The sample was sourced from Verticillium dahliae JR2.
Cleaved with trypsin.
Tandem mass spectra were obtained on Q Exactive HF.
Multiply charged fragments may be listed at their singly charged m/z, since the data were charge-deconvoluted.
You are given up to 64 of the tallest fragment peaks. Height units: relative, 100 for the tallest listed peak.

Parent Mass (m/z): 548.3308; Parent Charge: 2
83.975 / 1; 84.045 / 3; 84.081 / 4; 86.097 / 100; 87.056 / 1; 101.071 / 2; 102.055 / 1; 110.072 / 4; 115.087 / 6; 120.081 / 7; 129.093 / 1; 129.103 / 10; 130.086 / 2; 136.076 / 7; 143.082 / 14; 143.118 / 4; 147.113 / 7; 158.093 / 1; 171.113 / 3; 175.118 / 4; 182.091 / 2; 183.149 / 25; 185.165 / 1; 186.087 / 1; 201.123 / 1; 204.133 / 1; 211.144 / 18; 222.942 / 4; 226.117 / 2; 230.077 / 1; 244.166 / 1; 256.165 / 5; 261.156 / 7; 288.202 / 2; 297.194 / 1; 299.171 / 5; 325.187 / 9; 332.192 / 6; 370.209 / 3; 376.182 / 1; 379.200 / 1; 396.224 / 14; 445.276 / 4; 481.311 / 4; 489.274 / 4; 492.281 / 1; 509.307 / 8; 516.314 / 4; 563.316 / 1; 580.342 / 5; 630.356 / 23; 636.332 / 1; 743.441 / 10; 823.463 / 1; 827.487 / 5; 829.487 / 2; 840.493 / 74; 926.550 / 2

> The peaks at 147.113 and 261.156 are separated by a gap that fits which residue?
The separation is 114.043, consistent with asparagine (N) at residue mass 114.043.

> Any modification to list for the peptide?
None to report.

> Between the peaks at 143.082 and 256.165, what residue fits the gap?
The peaks are 113.083 apart, matching leucine or isoleucine (L/I) with residue mass 113.084.

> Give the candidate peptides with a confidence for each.
AAIPINALANK
How sure: 0.99
Close rivals: none found

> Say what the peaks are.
{"y1": 147.113, "y2": 261.156, "y3": 332.192, "y4": 445.276, "y5": 516.314, "y6": 630.356, "y7": 743.441, "y8": 840.493, "b2": 143.082, "b3": 256.165, "b6": 580.342, "y1-H2O": 129.103, "y1-NH3": 130.086, "y8-NH3": 823.463, "b6-NH3": 563.316, "a2": 115.087, "NA-CO internal": 158.093, "IP-CO internal": 183.149, "NA internal": 186.087, "IP internal": 211.144, "INA internal": 299.171, "PIN internal": 325.187, "NALA internal": 370.209, "PINA internal": 396.224, "PINAL internal": 509.307, "immonium K-NH3": 84.081, "immonium L/I": 86.097, "immonium N": 87.056}